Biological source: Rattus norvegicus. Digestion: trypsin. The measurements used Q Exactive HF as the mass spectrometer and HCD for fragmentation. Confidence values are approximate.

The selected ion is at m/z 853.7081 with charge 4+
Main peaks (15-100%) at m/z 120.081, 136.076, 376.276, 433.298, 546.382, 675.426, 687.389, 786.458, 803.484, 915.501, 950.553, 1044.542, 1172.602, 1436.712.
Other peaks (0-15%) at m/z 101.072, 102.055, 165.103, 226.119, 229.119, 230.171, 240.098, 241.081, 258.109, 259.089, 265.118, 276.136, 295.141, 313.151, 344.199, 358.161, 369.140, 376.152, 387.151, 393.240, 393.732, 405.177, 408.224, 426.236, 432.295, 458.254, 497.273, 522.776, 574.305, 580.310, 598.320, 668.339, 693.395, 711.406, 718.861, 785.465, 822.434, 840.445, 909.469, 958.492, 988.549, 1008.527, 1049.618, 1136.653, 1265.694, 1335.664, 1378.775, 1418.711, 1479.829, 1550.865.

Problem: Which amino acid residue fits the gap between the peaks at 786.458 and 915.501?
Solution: With a residue mass of 129.043, glutamate (E) matches the gap of 129.043.

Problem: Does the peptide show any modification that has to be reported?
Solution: Yes (a TMT 6/10/11-plex tag on the N-terminus and a TMT 6/10/11-plex tag on K26).

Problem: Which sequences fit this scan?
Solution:
1) (tmt)-TNEIVEEQYTPQSLATLESVFQELGK(tmt) (confidence 0.99)

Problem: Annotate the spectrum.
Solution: 433.298 is y2 | 786.458 is b5 | 546.382 is y3 | 687.389 is b4 | 915.501 is b6 | 675.426 is y4 | 950.553 is y6 | 1172.602 is b8 | 136.076 is Imm-Y | 1436.712 is b10 | 1044.542 is b7 | 376.276 is y1 | 803.484 is y5 | 120.081 is Imm-F | 226.119 is internal PQ | 574.305 is b3 | 258.109 is internal EQ | 393.732 is y5-NH3(2+) | 276.136 is internal FQ | 1335.664 is b9 | 102.055 is Imm-E | 313.151 is internal PQS | 240.098 is internal EQ-H2O | 1136.653 is y8 | 1265.694 is y9 | 295.141 is internal PQS-H2O | 387.151 is internal EEQ | 101.072 is Imm-Q | 598.320 is internal PQSLAT | 369.140 is internal EEQ-H2O | 497.273 is internal PQSLA | 229.119 is internal VE | 405.177 is internal FQE | 230.171 is tag ion | 988.549 is y16(2+) | 426.236 is internal PQSL | 265.118 is internal YT | 1418.711 is b10-H2O | 358.161 is internal VEE | 393.240 is y5-H2O(2+) | 1479.829 is y11 | 785.465 is y5-H2O | 1049.618 is y7 | 1550.865 is y12 | 1378.775 is y10

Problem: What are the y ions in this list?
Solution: y1, y2, y3, y4, y5, y6, y7, y8, y9, y10, y11, y12 and y16.

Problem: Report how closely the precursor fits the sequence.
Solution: Calc. m/z 853.7038, error +5.0 ppm.